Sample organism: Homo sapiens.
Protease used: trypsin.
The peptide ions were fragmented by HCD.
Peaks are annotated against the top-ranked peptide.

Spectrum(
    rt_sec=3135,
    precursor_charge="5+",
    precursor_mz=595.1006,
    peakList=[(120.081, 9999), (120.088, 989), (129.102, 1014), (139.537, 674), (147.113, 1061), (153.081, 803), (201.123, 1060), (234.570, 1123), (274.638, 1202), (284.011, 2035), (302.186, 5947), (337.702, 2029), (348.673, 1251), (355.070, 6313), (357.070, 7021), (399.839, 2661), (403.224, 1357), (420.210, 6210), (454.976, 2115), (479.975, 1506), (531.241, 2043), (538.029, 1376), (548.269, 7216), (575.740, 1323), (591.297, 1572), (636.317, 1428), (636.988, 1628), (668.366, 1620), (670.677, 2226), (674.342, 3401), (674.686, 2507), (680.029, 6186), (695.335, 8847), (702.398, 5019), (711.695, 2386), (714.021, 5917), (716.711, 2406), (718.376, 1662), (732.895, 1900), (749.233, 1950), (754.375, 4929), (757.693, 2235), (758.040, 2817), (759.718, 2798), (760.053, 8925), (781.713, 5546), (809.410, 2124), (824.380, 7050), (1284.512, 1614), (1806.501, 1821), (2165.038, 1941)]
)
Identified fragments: 147.113 y1, 420.210 y4, 548.269 y5, 274.638 y5++, 695.335 y6, 824.380 y7, 732.895 y13++, 702.398 b6, 636.317 b17+++, 716.711 b19+++, 759.718 b20+++, 129.102 y1-H2O, 531.241 y5-NH3, 120.081 imm F
Sequence: VDRIFAMMDKNADGKLTLQEFQEGSK (0.90)
Modifications: none
Formula: C128H207N35O42S2
Precursor mass error: +2.9 ppm
Observed mass: 2970.467 Da
Order taken from the database: V1-A6, M7-D13, G14-T17, L18-Q19, E23-S25